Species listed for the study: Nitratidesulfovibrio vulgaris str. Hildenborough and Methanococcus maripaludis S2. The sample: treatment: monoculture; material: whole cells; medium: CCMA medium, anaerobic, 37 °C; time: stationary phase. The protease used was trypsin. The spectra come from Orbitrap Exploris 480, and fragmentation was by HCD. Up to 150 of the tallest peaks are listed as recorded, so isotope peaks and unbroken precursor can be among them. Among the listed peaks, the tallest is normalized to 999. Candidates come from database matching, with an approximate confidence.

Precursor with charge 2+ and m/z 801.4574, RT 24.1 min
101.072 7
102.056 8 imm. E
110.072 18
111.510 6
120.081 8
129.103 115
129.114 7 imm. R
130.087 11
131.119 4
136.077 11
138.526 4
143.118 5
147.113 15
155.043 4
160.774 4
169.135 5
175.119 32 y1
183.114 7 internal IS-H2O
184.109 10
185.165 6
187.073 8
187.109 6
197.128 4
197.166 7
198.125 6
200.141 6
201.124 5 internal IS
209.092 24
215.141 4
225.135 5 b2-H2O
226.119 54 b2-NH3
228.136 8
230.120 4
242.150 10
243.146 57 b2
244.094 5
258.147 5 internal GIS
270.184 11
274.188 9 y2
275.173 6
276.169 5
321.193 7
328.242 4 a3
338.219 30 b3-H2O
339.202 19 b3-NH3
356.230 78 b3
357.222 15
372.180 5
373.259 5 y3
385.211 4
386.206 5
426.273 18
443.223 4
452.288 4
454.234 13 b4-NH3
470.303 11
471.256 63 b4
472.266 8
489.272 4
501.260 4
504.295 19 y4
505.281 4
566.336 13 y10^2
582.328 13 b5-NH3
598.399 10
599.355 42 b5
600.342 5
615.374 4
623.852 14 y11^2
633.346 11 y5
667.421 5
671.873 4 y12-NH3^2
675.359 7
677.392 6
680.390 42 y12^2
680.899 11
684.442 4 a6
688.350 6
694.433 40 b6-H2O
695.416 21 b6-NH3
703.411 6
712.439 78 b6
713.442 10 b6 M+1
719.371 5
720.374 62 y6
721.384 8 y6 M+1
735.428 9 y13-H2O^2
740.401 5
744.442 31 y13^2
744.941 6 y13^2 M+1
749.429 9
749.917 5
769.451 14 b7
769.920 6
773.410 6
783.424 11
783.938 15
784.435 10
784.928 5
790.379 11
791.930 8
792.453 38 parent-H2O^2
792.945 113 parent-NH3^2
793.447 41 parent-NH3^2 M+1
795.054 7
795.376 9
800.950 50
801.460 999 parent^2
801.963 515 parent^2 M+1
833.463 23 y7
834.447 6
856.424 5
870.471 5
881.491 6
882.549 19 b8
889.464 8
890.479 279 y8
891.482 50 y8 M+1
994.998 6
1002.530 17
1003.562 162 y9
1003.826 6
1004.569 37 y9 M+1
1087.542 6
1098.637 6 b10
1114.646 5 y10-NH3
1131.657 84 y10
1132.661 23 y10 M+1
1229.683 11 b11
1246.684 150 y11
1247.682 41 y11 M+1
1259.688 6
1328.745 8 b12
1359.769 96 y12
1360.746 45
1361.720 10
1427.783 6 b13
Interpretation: NKLDKIGISEMVVR (very strong, 99%)
Chemical formula: C69H124N20O21S
Cleavages seen: 13 of 13
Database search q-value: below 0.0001
Neutral mass: 1600.900 Da